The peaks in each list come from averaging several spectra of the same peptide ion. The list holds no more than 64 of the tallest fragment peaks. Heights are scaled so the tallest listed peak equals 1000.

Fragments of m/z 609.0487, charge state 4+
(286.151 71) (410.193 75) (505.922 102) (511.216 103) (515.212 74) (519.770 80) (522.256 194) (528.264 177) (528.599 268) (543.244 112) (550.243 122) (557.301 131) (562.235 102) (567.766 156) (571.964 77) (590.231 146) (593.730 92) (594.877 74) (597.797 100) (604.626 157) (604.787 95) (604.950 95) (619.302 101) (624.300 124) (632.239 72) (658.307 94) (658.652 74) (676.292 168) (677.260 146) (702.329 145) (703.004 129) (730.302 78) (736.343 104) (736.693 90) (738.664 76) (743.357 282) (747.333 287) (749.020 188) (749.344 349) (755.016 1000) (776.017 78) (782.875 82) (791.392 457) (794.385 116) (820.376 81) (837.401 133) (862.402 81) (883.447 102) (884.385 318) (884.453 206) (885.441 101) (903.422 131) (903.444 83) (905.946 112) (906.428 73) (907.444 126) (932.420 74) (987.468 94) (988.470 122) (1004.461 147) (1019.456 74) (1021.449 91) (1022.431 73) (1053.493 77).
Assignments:
562.235: y5+
676.292: y6+ +N
747.333: y7+ +A
884.385: y8+ +H
1021.449: y9+ +H
511.216: y9++
567.766: y10++ +L
624.300: y11++ +I
837.401: y15++
905.946: y16++ +H
987.468: y17++ +Y
658.652: y17+++
702.329: y18+++ +M
755.016: y20+++ +GT
730.302: y7-NH3+
604.787: prec-NH3++++
Match: GIGTMYHSEPLILHHANENSGR (confidence 0.99)
Molecular formula: C104H161N33O33S | Theoretical neutral mass: 2432.1655 Da | Bond coverage: 12 of 21 | Order not fixed by the main ion series: G1-I2, G3-T4, S8-L11, E18-R22

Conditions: The biological source of the sample is Zea mays. The fragments were produced by CID.